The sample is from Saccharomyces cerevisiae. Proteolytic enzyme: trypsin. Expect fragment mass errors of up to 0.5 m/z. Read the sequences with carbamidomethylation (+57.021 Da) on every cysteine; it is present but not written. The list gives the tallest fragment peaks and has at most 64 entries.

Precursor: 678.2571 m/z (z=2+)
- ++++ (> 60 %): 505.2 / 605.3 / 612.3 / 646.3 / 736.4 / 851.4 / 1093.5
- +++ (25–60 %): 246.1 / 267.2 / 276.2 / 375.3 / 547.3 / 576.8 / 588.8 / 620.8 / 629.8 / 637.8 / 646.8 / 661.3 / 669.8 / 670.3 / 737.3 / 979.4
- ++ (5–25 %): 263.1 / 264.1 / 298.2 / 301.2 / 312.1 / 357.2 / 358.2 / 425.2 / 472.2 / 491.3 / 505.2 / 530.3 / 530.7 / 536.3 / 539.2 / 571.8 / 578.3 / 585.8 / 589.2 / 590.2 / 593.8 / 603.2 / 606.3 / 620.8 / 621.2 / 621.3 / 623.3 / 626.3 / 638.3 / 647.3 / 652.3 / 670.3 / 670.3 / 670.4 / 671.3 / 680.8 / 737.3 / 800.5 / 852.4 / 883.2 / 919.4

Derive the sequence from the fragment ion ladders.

The precursor's neutral mass is 1354.500 Da, given m/z 678.2571 and charge 2+.

y series from the C-terminal end, starting value H2O + H+ (19.018):
y2 276.2: +257.2 = possibly A + W, or C(+57.02) + P, or E + K/Q, or R + T (order not shown)
y3 375.3: +99.1 = V
y5 605.3: +230.0 = possibly D + D, or E + T, or M + V (order not shown)
y6 736.4: +131.1 = M
y7 851.4: +115.0 = D
y8 979.4: +128.0 = K/Q
y9 1093.5: +114.1 = N
MH+ minus the last y ion: 262.0 = possibly D + F, or D + M(+15.99), or M + M, or V + Y (order not shown)

Series: b; read from: N-terminus; start: a proton (1.007):
b2 263.1: +262.1 = possibly D + F, or D + M(+15.99), or M + M, or V + Y (order not shown)
b4 505.2: +242.1 = possibly E + L/I, or K/Q + N (order not shown)

The steps fix [gap 262.1]N(K/Q)DM[gap 230.0]V[gap 257.2], where a mass stands for residues that they leave open.

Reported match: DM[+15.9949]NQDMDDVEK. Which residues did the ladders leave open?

The gap of 262.1 is DM[+15.9949], calculated 262.062.
The gap of 230.0 is DD, calculated 230.054.
The gap of 257.2 is EK, calculated 257.138.
Whole peptide: calculated 1354.502 Da, measured 1354.500.

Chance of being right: 99%
Identified fragments: 263.1 (b2+) | 276.2 (y2+) | 375.3 (y3+) | 505.2 (b4+) | 547.3 (y9++) | 603.2 (b5-NH3+) | 605.3 (y5+) | 606.3 (y5+ M+1) | 620.8 (y10++) | 736.4 (y6+) | 737.3 (y6+ M+1) | 851.4 (y7+) | 852.4 (y7+ M+1) | 979.4 (y8+) | 1093.5 (y9+)